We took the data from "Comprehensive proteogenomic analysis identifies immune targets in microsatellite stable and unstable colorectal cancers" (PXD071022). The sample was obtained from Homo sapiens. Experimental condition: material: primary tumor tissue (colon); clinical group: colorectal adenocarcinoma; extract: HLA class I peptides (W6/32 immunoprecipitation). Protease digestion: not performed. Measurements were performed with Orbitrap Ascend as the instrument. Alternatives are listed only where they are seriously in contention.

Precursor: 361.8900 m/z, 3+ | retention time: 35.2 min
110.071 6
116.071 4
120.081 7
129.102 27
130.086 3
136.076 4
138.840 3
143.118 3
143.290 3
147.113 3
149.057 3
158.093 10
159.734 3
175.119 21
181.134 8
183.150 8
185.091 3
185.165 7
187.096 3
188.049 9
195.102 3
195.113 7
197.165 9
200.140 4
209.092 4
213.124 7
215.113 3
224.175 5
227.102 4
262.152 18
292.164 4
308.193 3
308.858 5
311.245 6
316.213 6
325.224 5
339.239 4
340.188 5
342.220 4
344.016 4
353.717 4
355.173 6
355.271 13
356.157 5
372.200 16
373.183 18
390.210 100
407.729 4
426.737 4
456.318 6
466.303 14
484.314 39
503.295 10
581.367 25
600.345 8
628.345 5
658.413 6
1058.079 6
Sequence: KIIEPIQSR, probability 99%
Modifications: none
Chemical formula: C48H86N14O14
Calculated monoisotopic mass: 1082.6448 Da
Bonds covered: 6 of 8
Source protein: Replication factor C subunit 2 (RFC2, P35250)
Location: 176-184
Species: Homo sapiens
Neutral mass: 1082.648 Da
Peak assignments:
y1: 175.119
y2: 262.152
y3: 390.210
y4: 503.295
y5: 600.345
b3: 355.271
b4: 484.314
b5: 581.367
y1-NH3: 158.093
y3-H2O: 372.200
y3-NH3: 373.183
y3-NH3++: 187.096
y5-NH3++: 292.164
b2-H2O: 224.175
b4-H2O: 466.303
a4: 456.318
internal-EP-H2O: 209.092
internal-EP: 227.102
internal-IEP: 340.188